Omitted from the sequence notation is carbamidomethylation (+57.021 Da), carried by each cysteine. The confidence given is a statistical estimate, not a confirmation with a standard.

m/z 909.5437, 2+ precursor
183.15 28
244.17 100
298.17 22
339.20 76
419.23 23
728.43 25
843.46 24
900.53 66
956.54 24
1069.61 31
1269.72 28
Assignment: QPLPLSLIIDTGLGGVPK, highly likely
Modified residues: none
Elemental formula: C84H144N20O24
Theoretical neutral mass: 1817.0662 Da
Precursor error: +3.6 ppm
Matched intensity: 89%
Cleavages seen: 7 of 17
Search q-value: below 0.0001
Measured neutral mass: 1817.073 Da
Fragment ions:
- 244.17: y2+
- 339.20: b3+
- 900.53: parent-H2O++
- 1069.61: y11+
- 1269.72: y13+
- 728.43: y8+
- 843.46: y9+
- 956.54: y10+
- 419.23: b4-NH3+

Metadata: Sampled organism(s): Amycolatopsis mediterranei S699. Digest: trypsin. MS/MS acquired on Q Exactive.